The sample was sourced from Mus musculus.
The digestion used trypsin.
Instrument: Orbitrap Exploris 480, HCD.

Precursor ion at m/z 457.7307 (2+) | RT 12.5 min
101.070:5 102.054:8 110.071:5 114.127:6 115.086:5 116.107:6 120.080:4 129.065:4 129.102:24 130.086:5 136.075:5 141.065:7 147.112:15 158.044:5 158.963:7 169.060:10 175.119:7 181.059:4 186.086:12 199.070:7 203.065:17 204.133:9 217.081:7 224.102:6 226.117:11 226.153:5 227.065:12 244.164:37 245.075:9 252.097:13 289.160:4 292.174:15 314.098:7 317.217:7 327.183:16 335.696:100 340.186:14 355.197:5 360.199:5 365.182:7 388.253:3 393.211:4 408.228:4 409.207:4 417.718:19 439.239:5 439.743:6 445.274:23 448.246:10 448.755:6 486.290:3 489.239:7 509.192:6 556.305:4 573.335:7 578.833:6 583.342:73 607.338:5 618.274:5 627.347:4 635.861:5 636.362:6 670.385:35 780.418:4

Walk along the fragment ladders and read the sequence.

The precursor is at m/z 457.7307, its charge is 2+, and its neutral mass is 913.447 Da.

y-ion series, C-terminus onward, starting at 19.018 (water plus a proton):
y1 147.112: +128.094 = K
y2 204.133: +57.021 = G
y3 317.217: +113.084 = L/I
y4 388.253: +71.036 = A
y5 445.274: +57.021 = G
y6 573.335: +128.061 = Q
y7 670.385: +97.050 = P
Difference between MH+ and the last y ion: 244.07 = maybe D + E, or M(+15.99) + P; order not shown

Reading, N- to C-terminus: [244.07 Da]PQGALGK (unresolved stretches are given as masses). I and L are not distinguished.

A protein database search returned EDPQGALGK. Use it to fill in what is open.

244.07: ED, 244.070 by calculation
Total: 913.451 Da calculated, 913.447 Da from the precursor.

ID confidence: almost certain
Marked peaks:
| m/z | ion |
|---|---|
| 147.112 | y1 +K |
| 204.133 | y2 +G |
| 317.217 | y3 +L |
| 388.253 | y4 +A |
| 445.274 | y5 +G |
| 573.335 | y6 +Q |
| 670.385 | y7 +P |
| 335.696 | y7^2 |
| 393.211 | y8^2 +D |
| 245.075 | b2 +ED |
| 129.102 | y1-18 |
| 130.086 | y1-17 |
| 556.305 | y6-17 |
| 327.183 | y7-17^2 |
| 227.065 | b2-18 |
| 509.192 | b5-18 |
| 102.054 | a1 |
| 217.081 | a2 |
| 101.070 | imm. Q |